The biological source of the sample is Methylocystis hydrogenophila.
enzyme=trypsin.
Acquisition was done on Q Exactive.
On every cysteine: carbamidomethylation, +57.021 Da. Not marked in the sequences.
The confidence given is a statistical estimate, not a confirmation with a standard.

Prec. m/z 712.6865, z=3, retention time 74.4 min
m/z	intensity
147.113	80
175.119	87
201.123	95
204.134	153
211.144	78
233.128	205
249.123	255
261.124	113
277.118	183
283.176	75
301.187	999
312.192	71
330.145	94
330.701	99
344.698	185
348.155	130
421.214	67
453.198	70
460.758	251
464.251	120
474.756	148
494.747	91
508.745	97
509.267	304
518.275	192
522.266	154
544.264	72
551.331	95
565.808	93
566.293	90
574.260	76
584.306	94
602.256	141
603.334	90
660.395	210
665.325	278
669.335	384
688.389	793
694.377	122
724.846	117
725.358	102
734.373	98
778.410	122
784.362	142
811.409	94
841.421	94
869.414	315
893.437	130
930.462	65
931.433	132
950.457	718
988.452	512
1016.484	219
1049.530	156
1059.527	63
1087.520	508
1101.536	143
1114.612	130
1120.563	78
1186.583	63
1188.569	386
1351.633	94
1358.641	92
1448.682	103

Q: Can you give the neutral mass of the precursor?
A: The calculation (m/z − 1.00728) × 3 returns 2135.038 Da.

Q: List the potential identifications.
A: FETSHPGIFAVGDINSYPGK (confidence 99%)

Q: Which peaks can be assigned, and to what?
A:
m/z 147.11: y1
m/z 204.13: y2
m/z 233.13: int YP-CO
m/z 249.12: a2
m/z 261.12: int YP
m/z 277.12: b2
m/z 283.18: y3-H2O
m/z 301.19: y3
m/z 330.15: int SYP-H2O
m/z 348.16: int SYP
m/z 464.25: y4
m/z 508.75: b9 2+
m/z 544.26: b10 2+
m/z 574.26: a5
m/z 602.26: b5
m/z 665.33: y6
m/z 778.41: y7
m/z 841.42: a8
m/z 869.41: b8
m/z 893.44: y8
m/z 930.46: y18 2+
m/z 950.46: y9
m/z 1016.48: b9
m/z 1049.53: y10
m/z 1059.53: a10
m/z 1087.52: b10
m/z 1120.56: y11
m/z 1186.58: b11
m/z 1358.64: b13

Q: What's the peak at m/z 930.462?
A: The m/z 930.462 peak is y18 2+, meaning the last 18 residues (TSHPGIFAVGDINSYPGK), charge 2+.

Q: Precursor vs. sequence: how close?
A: The calculated m/z equals 712.6847; accordingly, the error equals +2.5 ppm.

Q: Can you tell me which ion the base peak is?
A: m/z 301.187 is identified as y3, representing the last 3 residues (PGK), charge 1+.

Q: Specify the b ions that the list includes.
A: b2, b5, b8, b9, b10, b11 and b13.